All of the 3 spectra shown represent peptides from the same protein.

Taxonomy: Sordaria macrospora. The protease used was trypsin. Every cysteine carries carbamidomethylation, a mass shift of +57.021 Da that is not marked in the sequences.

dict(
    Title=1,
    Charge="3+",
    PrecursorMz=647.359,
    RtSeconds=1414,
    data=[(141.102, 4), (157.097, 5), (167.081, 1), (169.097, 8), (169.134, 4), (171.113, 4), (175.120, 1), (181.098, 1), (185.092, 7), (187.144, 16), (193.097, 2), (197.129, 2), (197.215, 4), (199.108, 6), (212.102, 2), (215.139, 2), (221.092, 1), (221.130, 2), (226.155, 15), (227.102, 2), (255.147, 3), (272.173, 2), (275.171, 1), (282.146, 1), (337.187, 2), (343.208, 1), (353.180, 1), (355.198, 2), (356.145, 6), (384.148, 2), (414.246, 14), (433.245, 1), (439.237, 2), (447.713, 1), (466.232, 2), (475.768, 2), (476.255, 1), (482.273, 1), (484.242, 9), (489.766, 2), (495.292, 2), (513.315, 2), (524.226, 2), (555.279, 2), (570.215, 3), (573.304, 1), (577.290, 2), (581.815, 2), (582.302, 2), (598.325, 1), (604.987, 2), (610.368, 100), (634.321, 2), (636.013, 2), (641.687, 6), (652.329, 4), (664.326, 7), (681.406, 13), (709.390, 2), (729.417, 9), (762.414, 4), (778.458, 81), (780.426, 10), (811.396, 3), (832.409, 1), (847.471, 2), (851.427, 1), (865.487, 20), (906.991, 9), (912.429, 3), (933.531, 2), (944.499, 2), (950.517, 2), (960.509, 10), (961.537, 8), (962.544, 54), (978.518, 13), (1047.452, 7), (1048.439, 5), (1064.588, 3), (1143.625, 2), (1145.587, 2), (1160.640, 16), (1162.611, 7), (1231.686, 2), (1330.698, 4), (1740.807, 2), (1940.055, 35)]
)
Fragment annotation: 175.120 = y1 | 272.173 = y2 | 343.208 = y3 | 414.246 = y4 | 513.315 = y5 | 610.368 = y6 | 681.406 = y7 | 778.458 = y8 | 865.487 = y9 | 433.245 = y9++ | 962.544 = y10 | 1160.640 = y12 | 1231.686 = y13 | 226.155 = b2 | 355.198 = b3 | 484.242 = b4 | 709.390 = b6 | 780.426 = b7 | 439.237 = b8++ | 978.518 = b9 | 489.766 = b9++ | 1162.611 = b11 | 581.815 = b11++ | 1330.698 = b13 | 255.147 = y2-NH3 | 847.471 = y9-H2O | 1143.625 = y12-NH3 | 337.187 = b3-H2O | 169.097 = b3-H2O++ | 466.232 = b4-H2O | 282.146 = b5-H2O++ | 762.414 = b7-H2O | 960.509 = b9-H2O | 1145.587 = b11-NH3 | 573.304 = b11-NH3++ | 641.687 = precursor-NH3+++ | 1940.055 = precursor | 157.097 = internal PS-CO | 167.081 = internal PS-H2O | 169.134 = internal PV-CO | 171.113 = internal VA | 181.098 = internal PT-H2O | 185.092 = internal PS | 197.129 = internal PV | 199.108 = internal PT | 227.102 = internal PE | 353.180 = internal PSPA | 356.145 = internal PEE | 495.292 = internal PKAPT | 652.329 = internal PEEPKA
Ranking:
1) KPEEPKAPTPSPAPVAAPR (very high)

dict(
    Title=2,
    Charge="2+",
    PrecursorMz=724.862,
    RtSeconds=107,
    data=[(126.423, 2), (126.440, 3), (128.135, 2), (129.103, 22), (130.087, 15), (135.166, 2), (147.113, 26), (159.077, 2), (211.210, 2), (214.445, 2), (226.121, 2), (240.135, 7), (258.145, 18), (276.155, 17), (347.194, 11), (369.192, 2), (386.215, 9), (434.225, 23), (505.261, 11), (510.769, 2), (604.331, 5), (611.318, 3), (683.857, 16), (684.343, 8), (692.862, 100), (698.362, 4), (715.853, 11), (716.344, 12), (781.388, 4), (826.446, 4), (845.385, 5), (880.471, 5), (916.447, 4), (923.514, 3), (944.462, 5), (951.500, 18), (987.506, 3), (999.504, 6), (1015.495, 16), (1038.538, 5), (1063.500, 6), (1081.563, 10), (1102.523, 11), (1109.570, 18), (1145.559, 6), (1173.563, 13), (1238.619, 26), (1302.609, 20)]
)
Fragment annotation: 147.113 = y1 | 276.155 = y2 | 347.194 = y3 | 434.225 = y4 | 505.261 = y5 | 604.331 = y6 | 1063.500 = y10 | 386.215 = b3 | 611.318 = b5 | 698.362 = b6 | 845.385 = b7 | 944.462 = b8 | 1015.495 = b9 | 1102.523 = b10 | 1173.563 = b11 | 1302.609 = b12 | 129.103 = y1-H2O | 130.087 = y1-NH3 | 258.145 = y2-H2O | 999.504 = y10-CH4SO | 369.192 = b3-NH3 | 951.500 = b9-CH4SO | 1038.538 = b10-CH4SO | 1109.570 = b11-CH4SO | 1238.619 = b12-CH4SO | 987.506 = a9 | 692.862 = precursor-CH4SO++ | 715.853 = precursor-H2O++ | 716.344 = precursor-NH3++ | 159.077 = internal AS
Ranking:
1) QTRPQSM(+15.99)VASAEK (very high)

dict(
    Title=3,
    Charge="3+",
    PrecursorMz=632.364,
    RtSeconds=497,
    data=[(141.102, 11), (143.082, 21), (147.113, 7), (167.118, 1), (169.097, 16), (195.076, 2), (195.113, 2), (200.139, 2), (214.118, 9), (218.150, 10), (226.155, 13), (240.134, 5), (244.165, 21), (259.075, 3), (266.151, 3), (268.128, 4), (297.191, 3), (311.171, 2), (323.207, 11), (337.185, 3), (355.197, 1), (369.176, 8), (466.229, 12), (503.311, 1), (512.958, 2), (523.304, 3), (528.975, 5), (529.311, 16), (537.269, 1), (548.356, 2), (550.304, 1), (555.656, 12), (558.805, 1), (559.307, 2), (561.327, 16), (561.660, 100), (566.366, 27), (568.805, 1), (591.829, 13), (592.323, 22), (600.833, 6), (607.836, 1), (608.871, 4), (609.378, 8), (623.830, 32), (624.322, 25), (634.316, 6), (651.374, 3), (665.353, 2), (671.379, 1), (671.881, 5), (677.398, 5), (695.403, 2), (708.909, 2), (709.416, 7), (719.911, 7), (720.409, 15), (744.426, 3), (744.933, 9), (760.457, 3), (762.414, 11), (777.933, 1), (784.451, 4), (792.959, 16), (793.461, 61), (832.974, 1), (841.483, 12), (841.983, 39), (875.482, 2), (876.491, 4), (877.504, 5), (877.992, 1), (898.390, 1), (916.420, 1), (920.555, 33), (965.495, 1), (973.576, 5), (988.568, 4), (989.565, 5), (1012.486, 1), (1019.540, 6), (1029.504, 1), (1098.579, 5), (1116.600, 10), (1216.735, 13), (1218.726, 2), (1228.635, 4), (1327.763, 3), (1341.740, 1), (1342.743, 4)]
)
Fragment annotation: 147.113 = y1 | 244.165 = y2 | 566.366 = y5 | 695.403 = y6 | 920.555 = y8 | 1216.735 = y11 | 608.871 = y11++ | 708.909 = y13++ | 744.426 = y14++ | 792.959 = y15++ | 841.483 = y16++ | 561.327 = y16+++ | 143.082 = b2 | 214.118 = b3 | 311.171 = b4 | 550.304 = b7 | 600.833 = b13++ | 762.414 = b16++ | 226.155 = y2-H2O | 677.398 = y6-H2O | 1327.763 = y12-H2O | 784.451 = y15-NH3++ | 832.974 = y16-NH3++ | 591.829 = b13-H2O++ | 592.323 = b13-NH3++ | 240.134 = internal AAP | 266.151 = internal APP | 297.191 = internal PAK | 323.207 = internal PPK | 337.185 = internal AAPP | 355.197 = internal PKE | 369.176 = internal PAAE | 466.229 = internal PPAAE | 537.269 = internal PAAEPA
Ranking:
1) AAAPPAAEPAKPKEPPKPK (very high)

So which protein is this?
Uncharacterized protein (SMACR_01977, A0A8S8ZPR4).

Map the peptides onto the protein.
KPEEPKAPTPSPAPVAAPR (285-303), AAAPPAAEPAKPKEPPKPK (304-322), QTRPQSMVASAEK (386-398).

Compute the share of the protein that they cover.
Coverage: 51 of 537 residues, 9%.